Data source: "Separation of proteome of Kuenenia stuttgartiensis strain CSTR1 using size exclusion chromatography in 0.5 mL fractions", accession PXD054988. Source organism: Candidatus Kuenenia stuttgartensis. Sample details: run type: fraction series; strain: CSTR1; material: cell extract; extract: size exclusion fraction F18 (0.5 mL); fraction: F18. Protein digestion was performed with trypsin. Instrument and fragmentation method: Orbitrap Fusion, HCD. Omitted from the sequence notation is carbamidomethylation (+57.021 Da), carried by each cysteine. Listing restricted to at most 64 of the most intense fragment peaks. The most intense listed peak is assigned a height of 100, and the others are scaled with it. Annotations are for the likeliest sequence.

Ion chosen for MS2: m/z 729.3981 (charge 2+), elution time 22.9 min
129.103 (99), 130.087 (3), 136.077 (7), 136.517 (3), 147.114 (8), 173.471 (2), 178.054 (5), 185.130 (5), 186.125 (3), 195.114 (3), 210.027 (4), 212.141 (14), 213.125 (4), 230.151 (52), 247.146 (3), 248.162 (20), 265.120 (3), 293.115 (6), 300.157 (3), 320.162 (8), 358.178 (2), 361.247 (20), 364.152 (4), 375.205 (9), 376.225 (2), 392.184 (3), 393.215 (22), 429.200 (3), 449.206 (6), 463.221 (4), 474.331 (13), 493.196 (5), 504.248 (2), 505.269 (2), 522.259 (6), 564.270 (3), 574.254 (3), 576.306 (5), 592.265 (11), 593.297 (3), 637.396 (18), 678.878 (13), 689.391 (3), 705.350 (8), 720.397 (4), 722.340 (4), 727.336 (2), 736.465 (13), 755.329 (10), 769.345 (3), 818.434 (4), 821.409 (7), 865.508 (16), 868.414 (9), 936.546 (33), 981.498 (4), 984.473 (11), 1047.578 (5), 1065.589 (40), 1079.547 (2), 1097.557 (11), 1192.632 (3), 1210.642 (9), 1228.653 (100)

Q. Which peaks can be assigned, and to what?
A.
1228.653  y(10)
129.103  y(1)-18
230.151  b(2)
1065.589  y(9)
936.546  y(8)
393.215  b(3)
361.247  y(3)
248.162  y(2)
637.396  y(5)
865.508  y(7)
212.141  b(2)-18
678.878  y(11)^2
474.331  y(4)
736.465  y(6)
984.473  b(8)
1097.557  b(9)
375.205  b(3)-18
1210.642  b(10)
147.114  y(1)
821.409  b(7)
136.077  imm. Y
522.259  b(4)
293.115  internal-YE
493.196  internal-YEAE
1047.578  y(9)-18
463.221  internal-AEVY
364.152  internal-YEA
213.125  b(2)-17
720.397  parent-18^2
722.340  b(6)
130.087  y(1)-17
593.297  b(5)
429.200  internal-EAEV
300.157  internal-AEV
265.120  internal-YE-28
392.184  internal-EVY
1192.632  b(10)-18
505.269  internal-EVYI
504.248  b(4)-18
1079.547  b(9)-18
376.225  internal-VYI

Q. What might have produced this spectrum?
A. TKYEAEVYILTK, 99%

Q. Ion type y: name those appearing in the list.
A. y1, y2, y3, y4, y5, y6, y7, y8, y9, y10 and y11.

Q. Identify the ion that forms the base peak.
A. The ion y(10) accounts for m/z 1228.653: the last 10 residues (YEAEVYILTK), charge 1+.

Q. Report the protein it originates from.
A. Elongation factor Tu (tufA, Q1Q123, Kuenenia stuttgartiensis), residues 309 to 320 (other genes whose proteins hold it: 1).

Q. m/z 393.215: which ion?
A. Identity of m/z 393.215: b(3) - the first 3 residues (TKY), charge 1+.